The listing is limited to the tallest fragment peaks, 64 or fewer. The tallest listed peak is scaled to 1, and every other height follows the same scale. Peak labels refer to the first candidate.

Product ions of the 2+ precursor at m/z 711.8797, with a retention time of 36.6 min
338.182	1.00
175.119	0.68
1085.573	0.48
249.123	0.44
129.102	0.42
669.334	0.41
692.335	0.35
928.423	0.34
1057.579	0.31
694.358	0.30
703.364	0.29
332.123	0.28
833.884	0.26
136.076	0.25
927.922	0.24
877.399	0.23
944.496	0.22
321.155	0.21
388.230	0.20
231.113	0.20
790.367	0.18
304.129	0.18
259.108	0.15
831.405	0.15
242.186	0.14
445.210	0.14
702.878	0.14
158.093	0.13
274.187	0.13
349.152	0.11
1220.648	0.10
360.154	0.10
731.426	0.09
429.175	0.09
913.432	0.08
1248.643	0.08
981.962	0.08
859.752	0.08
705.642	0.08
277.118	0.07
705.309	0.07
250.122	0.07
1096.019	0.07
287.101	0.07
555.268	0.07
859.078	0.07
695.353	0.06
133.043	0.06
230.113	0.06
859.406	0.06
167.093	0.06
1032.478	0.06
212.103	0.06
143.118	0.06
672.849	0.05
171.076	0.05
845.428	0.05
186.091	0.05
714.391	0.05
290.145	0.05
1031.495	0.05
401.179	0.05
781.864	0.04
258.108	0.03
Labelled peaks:
y(2) 338.182
y(1) 175.119
b(8) 1085.573
y(5) 692.335
y(8)-17 1057.579
p-17^2 703.364
b(2)-17 332.123
imm Y 136.076
y(7)-17 944.496
a(2) 321.155
y(6)-17 831.405
b(3)-17 445.210
p-18^2 702.878
a(1) 158.093
b(2) 349.152
y(9)-17 1220.648
b(5) 731.426
b(9) 1248.643
QE-28 internal 230.113
b(5)-17 714.391
QE internal 258.108
Rank 1: (cam)-QYLLRPQEYR
Match confidence: 35%
Measured neutral mass: 1421.745 Da

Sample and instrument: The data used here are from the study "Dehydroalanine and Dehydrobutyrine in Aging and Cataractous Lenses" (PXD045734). The sample under study is from Homo sapiens. Conditions of this sample: material: lens fiber cells; extract: urea-insoluble fraction; lens region: outer nucleus. Digested with trypsin. Instrument: Q Exactive (fragmentation by HCD).